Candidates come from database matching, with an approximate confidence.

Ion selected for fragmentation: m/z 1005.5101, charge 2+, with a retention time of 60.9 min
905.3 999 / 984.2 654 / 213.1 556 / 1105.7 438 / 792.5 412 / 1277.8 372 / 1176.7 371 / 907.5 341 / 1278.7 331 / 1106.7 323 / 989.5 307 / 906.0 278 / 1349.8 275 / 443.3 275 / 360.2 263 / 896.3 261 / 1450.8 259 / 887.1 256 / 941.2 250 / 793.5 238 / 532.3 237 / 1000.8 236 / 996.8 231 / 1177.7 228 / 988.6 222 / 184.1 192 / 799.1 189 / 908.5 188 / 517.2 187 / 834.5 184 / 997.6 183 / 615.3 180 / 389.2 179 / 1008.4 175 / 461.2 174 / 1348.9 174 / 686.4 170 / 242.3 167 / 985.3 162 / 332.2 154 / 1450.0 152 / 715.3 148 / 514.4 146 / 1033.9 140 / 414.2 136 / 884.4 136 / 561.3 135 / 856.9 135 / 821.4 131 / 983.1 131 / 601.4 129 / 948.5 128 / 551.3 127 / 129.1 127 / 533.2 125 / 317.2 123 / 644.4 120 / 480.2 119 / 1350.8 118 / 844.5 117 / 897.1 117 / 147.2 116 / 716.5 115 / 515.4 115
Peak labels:
147.2 y1 +K
389.2 y3 +EI
517.2 y4 +K
792.5 y7 +GAF
907.5 y8 +D
1105.7 y10 +VV
1176.7 y11 +A
1277.8 y12 +T
1348.9 y13 +A
1450.0 y14 +T
799.1 y15^2 +F
414.2 b4
561.3 b5 +F
834.5 b8 +TAT
129.1 y1-H2O
242.3 y2-H2O
988.6 y9-H2O
184.1 b2-H2O
644.4 b6-H2O
715.3 b7-H2O
905.3 b9 or y17^2
996.8 parent-H2O^2
793.5 y7 13C
908.5 y8 13C
1106.7 y10 13C
1177.7 y11 13C
1278.7 y12 13C
Plausible peptides:
  [Carbamyl]-SAPDFTATAVVDGAFKEIK (0.80)
Observed mass: 2009.006 Da

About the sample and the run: Sample source (organism): Mus musculus. The sample was digested using trypsin. Acquired on Orbitrap Fusion ETD with HCD. Fragment m/z values are accurate only to about 0.5.